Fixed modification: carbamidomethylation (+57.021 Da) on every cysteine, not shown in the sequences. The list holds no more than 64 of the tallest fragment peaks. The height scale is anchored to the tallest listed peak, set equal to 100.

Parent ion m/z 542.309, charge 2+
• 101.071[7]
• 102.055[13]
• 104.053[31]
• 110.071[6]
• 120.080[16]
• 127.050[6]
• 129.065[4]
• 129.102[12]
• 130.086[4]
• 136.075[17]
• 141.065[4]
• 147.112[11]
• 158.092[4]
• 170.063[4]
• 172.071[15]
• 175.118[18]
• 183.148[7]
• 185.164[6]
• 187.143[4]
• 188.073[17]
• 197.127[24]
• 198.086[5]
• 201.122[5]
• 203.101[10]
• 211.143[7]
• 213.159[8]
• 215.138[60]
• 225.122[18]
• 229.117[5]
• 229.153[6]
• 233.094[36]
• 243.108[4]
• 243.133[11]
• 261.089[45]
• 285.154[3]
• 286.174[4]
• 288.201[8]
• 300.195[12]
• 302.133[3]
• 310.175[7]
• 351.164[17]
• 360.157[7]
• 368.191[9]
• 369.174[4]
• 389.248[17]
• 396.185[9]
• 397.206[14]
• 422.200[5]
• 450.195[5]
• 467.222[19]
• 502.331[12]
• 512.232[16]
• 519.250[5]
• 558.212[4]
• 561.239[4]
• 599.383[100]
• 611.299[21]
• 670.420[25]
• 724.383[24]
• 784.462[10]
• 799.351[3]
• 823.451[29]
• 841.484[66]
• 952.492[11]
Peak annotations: y(1) +R 175.118, y(2) +I 288.201, y(3) +T 389.248, y(4) +L 502.331, y(5) +P 599.383, y(5) 2+ 300.195, y(6) +A 670.420, y(7) +N 784.462, y(8) +G 841.484, b(2) +EL 243.133, y(1)-NH3 158.092, b(2)-H2O 225.122, b(4)-H2O 396.185, b(5)-H2O 467.222, a(1) 102.055, a(2) 215.138, int GN 172.071, int PL-CO 183.148, int PL 211.143, int GNA 243.108, int LGN 285.154
Best match: ELGNAPLTIR [almost certain]
PTMs: none | Calculated mass: 1082.6084 Da | Bonds covered: 8 of 9
Probable second peptide in the scan: MEVLVDSYK, charge 2, m/z 542.27; its peaks: y(1) 147.112, b(2) 261.089, y(2) 310.175, b(3) 360.157, y(3) 397.206, y(4) 512.232, y(5) 611.299, y(6) 724.383, y(7) 823.451, y(8) 952.492

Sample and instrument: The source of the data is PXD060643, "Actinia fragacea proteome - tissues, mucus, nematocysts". The sample analysed here came from Actinia fragacea. Conditions of this sample: extract: SDT buffer protein extract, trypsin digest. Digestion was done with trypsin. Fragmentation: HCD; instrument: Q Exactive HF.